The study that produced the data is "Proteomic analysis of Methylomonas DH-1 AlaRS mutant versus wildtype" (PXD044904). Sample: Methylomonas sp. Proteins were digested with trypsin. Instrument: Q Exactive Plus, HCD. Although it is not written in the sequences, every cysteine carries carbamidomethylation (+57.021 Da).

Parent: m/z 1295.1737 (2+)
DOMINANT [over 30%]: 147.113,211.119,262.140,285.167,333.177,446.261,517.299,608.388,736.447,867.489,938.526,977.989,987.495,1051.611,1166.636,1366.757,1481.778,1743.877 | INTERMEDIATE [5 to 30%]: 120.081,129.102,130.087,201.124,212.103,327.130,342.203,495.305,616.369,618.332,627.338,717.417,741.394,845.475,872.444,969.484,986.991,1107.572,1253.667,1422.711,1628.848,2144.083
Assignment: (+42.01)-ARPLIQM(+15.99)ALDSLDFDQTVALADK, probability 90%
Theoretical neutral mass: 2588.3156 Da
Precursor error: +6.7 ppm
Cleavages seen: 10 of 22
Residues whose order the peaks leave open: A1-D10, S11-D13, F14-D15
Explained peaks: y1 +K = 147.11, y2 +D = 262.14, y3 +A = 333.18, y4 +L = 446.26, y5 +A = 517.30, y6 +V = 616.37, y7 +T = 717.42, y8 +Q = 845.48, y10 +FD = 1107.57, y13 +SLD = 1422.71, b17 2+ = 987.50, b19 +VA = 2144.08, y1-H2O = 129.10, y1-NH3 = 130.09, Imm-F = 120.08